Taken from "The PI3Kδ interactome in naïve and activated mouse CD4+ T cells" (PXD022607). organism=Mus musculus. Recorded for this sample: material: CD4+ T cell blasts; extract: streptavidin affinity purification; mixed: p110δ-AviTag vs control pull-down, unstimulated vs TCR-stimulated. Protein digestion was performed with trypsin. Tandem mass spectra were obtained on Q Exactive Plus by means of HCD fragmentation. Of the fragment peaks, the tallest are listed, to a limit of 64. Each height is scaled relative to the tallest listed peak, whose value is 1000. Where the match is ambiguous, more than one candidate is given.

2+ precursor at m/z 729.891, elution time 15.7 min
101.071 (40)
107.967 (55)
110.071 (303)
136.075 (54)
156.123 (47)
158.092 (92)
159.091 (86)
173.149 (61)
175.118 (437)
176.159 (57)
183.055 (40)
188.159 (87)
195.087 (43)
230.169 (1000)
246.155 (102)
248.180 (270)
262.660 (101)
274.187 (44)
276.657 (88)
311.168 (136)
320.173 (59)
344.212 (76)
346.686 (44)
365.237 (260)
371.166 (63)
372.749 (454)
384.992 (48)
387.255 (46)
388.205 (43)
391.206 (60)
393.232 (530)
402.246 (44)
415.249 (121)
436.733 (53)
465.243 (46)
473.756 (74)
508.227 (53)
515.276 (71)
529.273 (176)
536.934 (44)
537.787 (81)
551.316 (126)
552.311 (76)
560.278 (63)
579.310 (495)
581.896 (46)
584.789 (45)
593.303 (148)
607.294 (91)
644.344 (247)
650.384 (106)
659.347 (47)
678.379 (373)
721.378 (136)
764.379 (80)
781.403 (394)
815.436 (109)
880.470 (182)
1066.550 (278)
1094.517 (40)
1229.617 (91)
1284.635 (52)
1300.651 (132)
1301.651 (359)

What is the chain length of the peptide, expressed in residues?
10 residues.

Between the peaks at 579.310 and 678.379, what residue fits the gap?
The step is 99.069; valine (V) has residue mass 99.068 and matches it.

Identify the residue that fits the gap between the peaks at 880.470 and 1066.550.
The gap is 186.080, which matches tryptophan (W), residue mass 186.079.

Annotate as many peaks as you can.
y1 +R at 175.118; y2 +V at 274.187; y3 +Q at 402.246; y6 +GGQ at 644.344; y7 +H at 781.403; y7 2+ at 391.206; y8 +V at 880.470; y9 +W at 1066.550; b1 +[+229.1629]-Y at 393.232; b2 +W at 579.310; b3 +V at 678.379; b4 +H at 815.436; b5 2+ +G at 436.733; b6 2+ +G at 465.243; b7 2+ +Q at 529.273; b8 2+ +Q at 593.303; y1-NH3 at 158.092; y7-NH3 at 764.379; b8-NH3 2+ at 584.789; a1 at 365.237; a2 at 551.316; a3 at 650.384; precursor-NH3 2+ at 721.378; internal HG at 195.087; internal GGQQ at 371.166; Imm-Q at 101.071; Imm-H at 110.071; Imm-Y at 136.075; Imm-W at 159.091; tag ion at 230.169

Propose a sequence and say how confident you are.
1. [+229.1629]-YWVHGGQQVR | 0.99

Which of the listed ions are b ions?
b1, b2, b3, b4, b5, b6, b7 and b8.

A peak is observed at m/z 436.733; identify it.
For m/z 436.733, the assignment is b5 2+: the first 5 residues (YWVHG), charge 2+.